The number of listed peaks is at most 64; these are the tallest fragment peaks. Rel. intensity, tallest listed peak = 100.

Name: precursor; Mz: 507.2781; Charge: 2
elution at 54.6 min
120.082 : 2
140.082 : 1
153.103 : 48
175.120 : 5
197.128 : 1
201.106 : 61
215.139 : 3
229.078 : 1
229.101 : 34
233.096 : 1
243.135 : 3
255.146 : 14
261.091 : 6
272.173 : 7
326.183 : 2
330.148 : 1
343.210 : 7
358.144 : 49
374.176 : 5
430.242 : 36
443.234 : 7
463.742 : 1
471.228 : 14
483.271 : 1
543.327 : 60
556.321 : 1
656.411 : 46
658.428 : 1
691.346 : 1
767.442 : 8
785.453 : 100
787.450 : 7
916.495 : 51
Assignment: PMEIISAPR
Assignment confidence: almost certain
Elemental formula: C44H76N12O13S; Cleavages seen: 8 of 8; Taxon: Homo sapiens; Observed mass: 1012.542 Da; Order taken from the database: none
Peak assignments: [(785.453, "y7"), (201.106, "a2"), (543.327, "y5"), (916.495, "y8"), (358.144, "b3"), (656.411, "y6"), (430.242, "y4"), (229.101, "b2"), (255.146, "y2-17"), (471.228, "b4"), (767.442, "y7-18"), (343.210, "y3"), (272.173, "y2"), (443.234, "a4"), (261.091, "internal ME"), (374.176, "internal MEI"), (175.120, "y1"), (243.135, "internal EI"), (215.139, "internal EI-28"), (326.183, "y3-17"), (233.096, "internal ME-28"), (330.148, "a3")]

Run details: Sample source (organism): Homo sapiens. These are HCD spectra.